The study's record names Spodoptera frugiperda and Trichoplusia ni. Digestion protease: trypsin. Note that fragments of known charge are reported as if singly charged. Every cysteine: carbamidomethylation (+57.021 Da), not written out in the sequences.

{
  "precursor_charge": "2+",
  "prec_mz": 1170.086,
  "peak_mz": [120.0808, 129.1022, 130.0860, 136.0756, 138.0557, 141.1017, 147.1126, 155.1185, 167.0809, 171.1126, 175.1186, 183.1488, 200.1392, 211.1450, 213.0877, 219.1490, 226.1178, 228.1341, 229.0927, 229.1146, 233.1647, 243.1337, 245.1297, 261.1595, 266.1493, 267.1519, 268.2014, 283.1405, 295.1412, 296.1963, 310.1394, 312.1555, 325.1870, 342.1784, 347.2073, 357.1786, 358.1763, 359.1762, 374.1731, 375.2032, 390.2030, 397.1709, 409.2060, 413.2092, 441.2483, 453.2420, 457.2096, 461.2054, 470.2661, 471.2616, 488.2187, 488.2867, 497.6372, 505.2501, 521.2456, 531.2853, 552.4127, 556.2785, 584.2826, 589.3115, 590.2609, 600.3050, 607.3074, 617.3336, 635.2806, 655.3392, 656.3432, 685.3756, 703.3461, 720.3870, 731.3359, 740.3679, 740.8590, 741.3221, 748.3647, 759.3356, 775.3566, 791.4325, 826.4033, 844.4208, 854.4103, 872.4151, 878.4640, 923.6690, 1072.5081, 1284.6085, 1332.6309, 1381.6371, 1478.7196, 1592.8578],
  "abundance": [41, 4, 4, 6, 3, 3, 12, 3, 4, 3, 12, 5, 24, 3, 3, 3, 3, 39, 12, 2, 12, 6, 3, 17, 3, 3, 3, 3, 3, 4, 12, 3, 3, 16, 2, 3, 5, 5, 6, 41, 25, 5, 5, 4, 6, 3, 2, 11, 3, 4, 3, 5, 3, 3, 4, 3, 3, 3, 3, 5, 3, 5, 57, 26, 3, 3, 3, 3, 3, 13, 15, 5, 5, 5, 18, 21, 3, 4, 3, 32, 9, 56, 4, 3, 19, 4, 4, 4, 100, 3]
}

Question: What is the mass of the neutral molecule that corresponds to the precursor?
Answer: A neutral mass of 2338.157 Da follows from (m/z − 1.00728) × 2.

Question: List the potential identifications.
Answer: NIFLEMLPPDSGFSALPTFDK
Certainty: near certain, 99%
Other possibilities: none

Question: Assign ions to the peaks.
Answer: F immonium at 120.08 | y1-H2O at 129.10 | y1-NH3 at 130.09 | y1 at 147.11 | internal LP-CO at 183.15 | a2 at 200.14 | internal LP at 211.15 | internal PD at 213.09 | b2 at 228.13 | internal IF-CO at 233.16 | internal LE at 243.13 | internal ML at 245.13 | internal IF at 261.16 | internal PPD at 310.14 | a3 at 347.21 | b3-NH3 at 358.18 | internal LEM at 374.17 | b3 at 375.20 | internal FLE at 390.20 | internal PPDS at 397.17 | y3 at 409.21 | internal PTFD at 461.21 | b4-NH3 at 471.26 | b4 at 488.29 | internal FLEM at 521.25 | b5-NH3 at 600.31 | y5 at 607.31 | b5 at 617.33 | y6 at 720.39 | b6-NH3 at 731.34 | b6 at 748.36 | y7 at 791.43 | b7-NH3 at 844.42 | y8 at 878.46 | y12 at 1284.61 | y13 at 1381.64 | y14 at 1478.72

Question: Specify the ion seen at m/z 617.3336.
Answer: Ion b5 is the peak at m/z 617.3336: the first 5 residues (NIFLE), charge 1+.

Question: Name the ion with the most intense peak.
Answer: m/z 1478.7196 is assigned as y14, that is, the last 14 residues (PPDSGFSALPTFDK), charge 1+.